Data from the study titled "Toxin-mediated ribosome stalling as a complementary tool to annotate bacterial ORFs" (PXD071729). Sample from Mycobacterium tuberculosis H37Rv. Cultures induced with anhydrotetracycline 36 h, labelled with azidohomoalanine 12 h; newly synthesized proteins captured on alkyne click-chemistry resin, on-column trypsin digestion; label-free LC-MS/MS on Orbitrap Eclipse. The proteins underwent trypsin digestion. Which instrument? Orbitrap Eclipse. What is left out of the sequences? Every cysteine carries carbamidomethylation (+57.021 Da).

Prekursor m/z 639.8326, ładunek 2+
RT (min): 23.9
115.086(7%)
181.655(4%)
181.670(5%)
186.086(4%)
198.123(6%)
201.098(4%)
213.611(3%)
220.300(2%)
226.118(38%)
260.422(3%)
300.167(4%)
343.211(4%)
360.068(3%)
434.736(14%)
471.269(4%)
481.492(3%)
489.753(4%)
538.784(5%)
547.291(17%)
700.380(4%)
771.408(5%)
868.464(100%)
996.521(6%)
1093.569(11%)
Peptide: ANPQPAQTQPAR [99%]
Modified residues: none
Elemental formula: C53H87N19O18
Matched intensity: 86%
From protein: Probable peptidoglycan glycosyltransferase FtsW (ftsW, P9WN97)
Peak annotations: {"186.09": "b2", "198.12": "int. PQ-CO", "226.12": "int. PQ", "343.21": "y3", "434.74": "y8++", "471.27": "y4", "489.75": "y9-H2O++", "538.78": "y10-NH3++", "547.29": "y10++", "700.38": "y6", "771.41": "y7", "868.46": "y8", "996.52": "y9", "1093.57": "y10"}